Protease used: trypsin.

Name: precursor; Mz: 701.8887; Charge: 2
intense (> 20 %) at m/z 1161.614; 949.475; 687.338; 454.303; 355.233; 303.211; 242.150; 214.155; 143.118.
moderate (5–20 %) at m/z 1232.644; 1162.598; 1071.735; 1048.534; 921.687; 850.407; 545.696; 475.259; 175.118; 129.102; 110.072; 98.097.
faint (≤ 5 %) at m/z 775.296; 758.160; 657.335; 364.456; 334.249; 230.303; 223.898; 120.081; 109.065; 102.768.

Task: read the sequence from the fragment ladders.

The neutral mass is 1401.763 Da for the 2+ precursor at m/z 701.8887.

y series, C-terminal end first, starting from the mass of water plus a proton (19.018):
y1 175.118: +156.100 = R
y2 303.211: +128.093 = K
y4 475.259: +172.048 = a gap that may be D + G (this step gives no order)
y6 687.338: +212.079 = a gap that may be D + P (this step gives no order)
y7 850.407: +163.069 = Y
y8 949.475: +99.068 = V
y9 1048.534: +99.059 = V
y10 1161.614: +113.080 = L/I
y11 1232.644: +71.030 = A
Intact peptide (MH+) less the final y ion: 170.13 = L/I with the terminal +57.02

We read the b series from the N-terminus, starting from a proton (1.007):
b2 242.150: +241.143 = a gap that may be L/I + Q (this step gives no order)
b3 355.233: +113.083 = L/I
b4 454.303: +99.070 = V

Reading, N- to C-terminus: (cam)-LALVVY(212.079 Da)(172.048 Da)KR (unresolved stretches are given as masses). Mass does not tell L from I, so L stands for either.

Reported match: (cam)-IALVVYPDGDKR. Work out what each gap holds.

PD accounts for the 212.079 gap (calc. 212.080).
GD accounts for the 172.048 gap (calc. 172.048).
Whole peptide: calculated 1401.762 Da, measured 1401.763.

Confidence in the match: 85%
Matched peaks: 175.118 = y1; 303.211 = y2; 475.259 = y4; 687.338 = y6; 850.407 = y7; 949.475 = y8; 1048.534 = y9; 1161.614 = y10; 1232.644 = y11; 242.150 = b2; 355.233 = b3; 454.303 = b4; 143.118 = a1; 214.155 = a2